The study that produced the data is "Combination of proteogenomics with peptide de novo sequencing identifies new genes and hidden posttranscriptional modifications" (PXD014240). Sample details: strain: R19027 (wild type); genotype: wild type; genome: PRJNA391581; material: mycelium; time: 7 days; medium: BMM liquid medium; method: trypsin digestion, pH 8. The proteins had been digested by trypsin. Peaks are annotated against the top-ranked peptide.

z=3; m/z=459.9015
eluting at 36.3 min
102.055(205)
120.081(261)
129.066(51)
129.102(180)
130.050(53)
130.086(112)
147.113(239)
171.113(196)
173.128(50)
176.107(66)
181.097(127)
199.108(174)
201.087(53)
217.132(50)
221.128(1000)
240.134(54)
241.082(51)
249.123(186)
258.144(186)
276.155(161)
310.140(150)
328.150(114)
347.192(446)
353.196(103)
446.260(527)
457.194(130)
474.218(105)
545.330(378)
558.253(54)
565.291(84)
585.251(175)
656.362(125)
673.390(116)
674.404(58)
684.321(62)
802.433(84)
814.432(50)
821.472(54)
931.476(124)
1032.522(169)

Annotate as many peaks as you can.
102.06 [immonium E]; 120.08 [immonium F]; 129.10 [y1-H2O]; 130.09 [y1-NH3]; 147.11 [y1]; 171.11 [internal VA]; 181.10 [internal PT-H2O]; 199.11 [internal PT]; 201.09 [internal AE]; 221.13 [a2]; 249.12 [b2]; 258.14 [y2-H2O]; 276.16 [y2]; 310.14 [internal PTE-H2O]; 328.15 [internal PTE]; 347.19 [y3]; 446.26 [y4]; 457.19 [internal PTEE]; 545.33 [y5]; 558.25 [b5-H2O]; 565.29 [y10(2+)]; 585.25 [internal PTEEQ]; 656.36 [y6-NH3]; 673.39 [y6]; 684.32 [internal PTEEQV]; 802.43 [y7]; 931.48 [y8]; 1032.52 [y9]

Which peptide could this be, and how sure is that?
1. TFPTEEQVVAEK | very high

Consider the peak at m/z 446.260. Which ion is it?
The signal at m/z 446.260 corresponds to y4, namely the last 4 residues (VAEK), charge 1+.

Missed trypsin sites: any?
Zero.

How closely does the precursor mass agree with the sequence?
Calculated m/z 459.9014 implies an error of +0.2 ppm.

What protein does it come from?
Uncharacterized protein (SMACR_08579, A0A8S8ZXX0), residues 95 to 106.